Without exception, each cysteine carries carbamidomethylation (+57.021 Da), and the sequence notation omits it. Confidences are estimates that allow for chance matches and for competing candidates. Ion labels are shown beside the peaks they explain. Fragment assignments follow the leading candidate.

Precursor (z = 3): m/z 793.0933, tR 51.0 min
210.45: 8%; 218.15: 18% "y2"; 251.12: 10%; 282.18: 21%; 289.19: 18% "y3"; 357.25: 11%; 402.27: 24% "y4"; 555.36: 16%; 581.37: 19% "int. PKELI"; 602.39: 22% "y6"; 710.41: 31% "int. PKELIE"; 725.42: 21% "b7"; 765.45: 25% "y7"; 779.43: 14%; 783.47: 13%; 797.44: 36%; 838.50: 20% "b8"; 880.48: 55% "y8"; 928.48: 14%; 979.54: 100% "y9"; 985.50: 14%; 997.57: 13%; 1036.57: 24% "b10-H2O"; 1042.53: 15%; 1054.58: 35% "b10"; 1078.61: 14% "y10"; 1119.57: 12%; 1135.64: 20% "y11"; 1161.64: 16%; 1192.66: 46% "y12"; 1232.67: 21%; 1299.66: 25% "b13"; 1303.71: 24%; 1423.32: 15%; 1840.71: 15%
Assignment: SGIPKELIESMGGVVDYSILAAK - 0.99
Modifications: none
Chemical formula: C106H177N25O34S
Explained intensity: 64%
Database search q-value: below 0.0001
Protein: Large ribosomal subunit protein uL2m (CTHT_0009980, G0S0G9)
Observed mass: 2376.258 Da
Stretches of unproven order: S1-L7, E9-S10, S18-I19, A22-K23

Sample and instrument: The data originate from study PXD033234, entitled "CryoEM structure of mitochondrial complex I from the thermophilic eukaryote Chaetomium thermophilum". The sample derives from Thermochaetoides thermophila. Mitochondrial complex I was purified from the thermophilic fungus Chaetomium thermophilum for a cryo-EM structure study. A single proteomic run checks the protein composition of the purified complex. Sample details: material: purified mitochondrial complex I. The proteins underwent trypsin digestion. Instrument: Orbitrap Fusion Lumos; fragmentation: HCD.